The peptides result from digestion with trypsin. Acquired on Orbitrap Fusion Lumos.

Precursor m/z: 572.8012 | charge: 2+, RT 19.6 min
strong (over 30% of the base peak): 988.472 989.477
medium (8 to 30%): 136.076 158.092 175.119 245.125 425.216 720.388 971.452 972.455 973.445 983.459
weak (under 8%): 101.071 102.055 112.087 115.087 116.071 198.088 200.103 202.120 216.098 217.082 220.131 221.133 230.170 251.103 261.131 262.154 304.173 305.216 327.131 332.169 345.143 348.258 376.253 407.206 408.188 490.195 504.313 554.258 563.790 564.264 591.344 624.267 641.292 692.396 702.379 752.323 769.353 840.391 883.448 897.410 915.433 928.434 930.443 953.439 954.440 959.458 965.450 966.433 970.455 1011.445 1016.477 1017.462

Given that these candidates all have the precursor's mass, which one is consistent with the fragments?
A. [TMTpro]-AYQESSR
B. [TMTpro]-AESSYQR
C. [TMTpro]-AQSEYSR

Which one? C, [TMTpro]-AQSEYSR. How many b and y ions match? 5 for A, 3 for B and 11 for C.

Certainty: 99%
Ions assigned: immonium Q 101.071, immonium E 102.055, immonium R-NH3 112.087, immonium Y 136.076, y1-NH3+ 158.092, y1+ 175.119, y2-NH3+ 245.125, y2+ 262.154, intact tag 305.216, int QSE-H2O 327.131, int QSE 345.143, a1+ 348.258, b1+ 376.253, y3-H2O+ 407.206, y3-NH3+ 408.188, y3+ 425.216, b2+ 504.313, y4+ 554.258, b3+ 591.344, y5-NH3+ 624.267, y5+ 641.292, a4+ 692.396, b4-H2O+ 702.379, b4+ 720.388, y6-NH3+ 752.323, y6+ 769.353, b5+ 883.448